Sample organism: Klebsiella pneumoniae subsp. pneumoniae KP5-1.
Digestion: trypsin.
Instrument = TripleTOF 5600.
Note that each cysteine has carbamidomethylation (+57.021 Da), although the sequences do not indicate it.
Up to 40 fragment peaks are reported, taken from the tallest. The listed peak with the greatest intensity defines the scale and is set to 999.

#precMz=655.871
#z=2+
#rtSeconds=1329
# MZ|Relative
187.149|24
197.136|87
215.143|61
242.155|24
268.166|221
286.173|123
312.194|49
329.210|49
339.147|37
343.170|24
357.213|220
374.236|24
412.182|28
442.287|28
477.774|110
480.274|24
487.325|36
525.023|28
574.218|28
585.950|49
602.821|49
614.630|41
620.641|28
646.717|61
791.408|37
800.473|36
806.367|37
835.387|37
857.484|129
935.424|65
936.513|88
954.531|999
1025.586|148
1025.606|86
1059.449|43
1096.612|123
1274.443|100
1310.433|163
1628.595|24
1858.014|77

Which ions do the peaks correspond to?
* 374.236 = y4
* 487.325 = y5
* 800.473 = y9
* 857.484 = y10
* 954.531 = y11
* 477.774 = y11(2+)
* 1025.586 = y12
* 1096.612 = y13
* 215.143 = b2
* 286.173 = b3
* 357.213 = b4
* 197.136 = b2-H2O
* 268.166 = b3-H2O
* 187.149 = a2

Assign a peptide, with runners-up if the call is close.
LTAAPGNGAAIGGLK (99%)

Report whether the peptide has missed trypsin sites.
None present.